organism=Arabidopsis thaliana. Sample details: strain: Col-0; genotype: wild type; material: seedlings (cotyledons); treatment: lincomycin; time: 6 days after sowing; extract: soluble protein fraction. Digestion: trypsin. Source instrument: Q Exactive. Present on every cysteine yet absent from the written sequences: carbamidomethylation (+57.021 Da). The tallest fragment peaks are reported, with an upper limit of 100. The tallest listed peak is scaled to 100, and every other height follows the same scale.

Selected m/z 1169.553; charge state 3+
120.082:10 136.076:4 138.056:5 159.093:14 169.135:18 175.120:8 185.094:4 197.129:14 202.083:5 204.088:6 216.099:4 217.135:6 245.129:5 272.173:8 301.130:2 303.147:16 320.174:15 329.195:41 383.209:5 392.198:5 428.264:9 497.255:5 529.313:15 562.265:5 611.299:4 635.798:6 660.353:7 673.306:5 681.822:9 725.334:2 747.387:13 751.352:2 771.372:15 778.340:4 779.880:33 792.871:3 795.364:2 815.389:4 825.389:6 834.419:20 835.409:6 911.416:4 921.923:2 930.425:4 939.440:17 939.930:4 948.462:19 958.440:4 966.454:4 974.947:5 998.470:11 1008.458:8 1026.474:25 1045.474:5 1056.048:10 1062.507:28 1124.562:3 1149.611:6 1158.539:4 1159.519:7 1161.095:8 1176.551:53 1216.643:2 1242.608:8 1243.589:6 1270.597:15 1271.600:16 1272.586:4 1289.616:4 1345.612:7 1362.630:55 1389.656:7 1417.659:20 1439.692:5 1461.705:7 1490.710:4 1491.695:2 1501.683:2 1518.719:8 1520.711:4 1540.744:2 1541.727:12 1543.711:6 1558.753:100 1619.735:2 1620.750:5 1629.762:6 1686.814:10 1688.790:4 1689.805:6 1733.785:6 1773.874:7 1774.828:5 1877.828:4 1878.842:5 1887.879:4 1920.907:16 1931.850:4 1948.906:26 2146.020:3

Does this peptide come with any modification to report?
No, there is none to report.

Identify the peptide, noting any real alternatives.
YRPASSYNSPFFTTNSGAPVWNNNSSMTVGPR
Confidence: very high, 99%

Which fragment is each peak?
mz,ion
1558.753,y_14
1362.630,y_12
1176.551,y_11
329.195,y_3
779.880,y_14^2
1062.507,y_10
1948.906,b_18
1026.474,b_9
1417.659,b_12
834.419,y_8
948.462,y_9
169.135,int PV-28
939.440,b_8
303.147,b_2-17
1920.907,a_18
1271.600,b_11+i
320.174,b_2
529.313,y_5
1270.597,b_11
771.372,y_14-17^2
197.129,int PV
159.093,imm W
747.387,y_7
1541.727,y_14-17
998.470,a_9
120.082,imm F
1686.814,y_16
428.264,y_4
681.822,y_12^2
175.120,y_1
1518.719,b_13
1008.458,b_9-18
272.173,y_2
660.353,y_6
1345.612,y_12-17
1159.519,y_11-17
1461.705,y_13
1733.785,b_15
217.135,int PF-28
635.798,b_11^2
825.389,b_7
673.306,y_12-17^2
497.255,int PVWN
245.129,int PF
383.209,int PVW
392.198,int PFF
974.947,b_18^2
1045.474,y_10-17
202.083,int NS
562.265,b_10^2
1887.879,y_18
1931.850,b_18-17
930.425,b_17-18^2
185.094,int SP
815.389,y_15^2
611.299,int PVWNN
1158.539,y_11-18
136.076,imm Y
1490.710,a_13
216.099,int TN
751.352,b_13-17^2
1540.744,y_14-18
1501.683,b_13-17
301.130,int WN

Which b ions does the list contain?
b2, b7, b8, b9, b10, b11, b12, b13, b15 and b18.

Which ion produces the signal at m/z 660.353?
The signal at m/z 660.353 corresponds to y_6, namely the last 6 residues (MTVGPR), charge 1+.

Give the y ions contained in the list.
y1, y2, y3, y4, y5, y6, y7, y8, y9, y10, y11, y12, y13, y14, y15, y16 and y18.